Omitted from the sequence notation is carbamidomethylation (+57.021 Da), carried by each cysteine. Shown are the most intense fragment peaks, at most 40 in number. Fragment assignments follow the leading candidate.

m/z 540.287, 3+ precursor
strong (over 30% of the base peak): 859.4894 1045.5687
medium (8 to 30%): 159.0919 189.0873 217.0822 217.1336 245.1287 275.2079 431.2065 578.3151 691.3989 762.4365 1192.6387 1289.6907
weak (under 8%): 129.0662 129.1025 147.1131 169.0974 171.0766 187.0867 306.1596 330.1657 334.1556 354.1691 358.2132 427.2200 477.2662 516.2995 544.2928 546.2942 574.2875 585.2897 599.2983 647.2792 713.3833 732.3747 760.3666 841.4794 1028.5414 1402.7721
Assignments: y1 +K at 147.1131, y2 +K at 275.2079, y4 +SD at 477.2662, y5 +T at 578.3151, y6 +L at 691.3989, y7 +A at 762.4365, y8 +P at 859.4894, y9 +W at 1045.5687, y10 +F at 1192.6387, y11 +P at 1289.6907, y12 +L at 1402.7721, b2 +TD at 217.0822, b3 +L at 330.1657, b4 +P at 427.2200, b5 +F at 574.2875, b6 +W at 760.3666, y1-H2O at 129.1025, y8-H2O at 841.4794, y9-NH3 at 1028.5414, a2 at 189.0873, a5 at 546.2942, a6 at 732.3747, internal-PA at 169.0974, internal-PF-CO at 217.1336, internal-PF at 245.1287, internal-FW-CO at 306.1596, internal-FW at 334.1556, internal-LPF at 358.2132, internal-PFW at 431.2065, internal-LPFW at 544.2928, internal-PALTSD at 585.2897, internal-PFWPA at 599.2983, imm(W) at 159.0919
Leading candidate: TDLPFWPALTSDKK (prob. 99%)
Modifications: none; Monoisotopic mass: 1617.8403 Da; Matched intensity: 95%; Precursor neutral mass: 1617.839 Da; Residues the ladder does not order: T1-D2, S11-D12

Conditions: Species listed for the study: Spodoptera frugiperda and Trichoplusia ni. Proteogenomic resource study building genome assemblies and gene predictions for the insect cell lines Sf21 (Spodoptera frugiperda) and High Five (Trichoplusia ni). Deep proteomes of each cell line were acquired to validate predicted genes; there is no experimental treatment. Peptides were generated by digestion with trypsin. These are deconvoluted peaks, so an ion of higher charge, the precursor included, can appear at its 1+ m/z.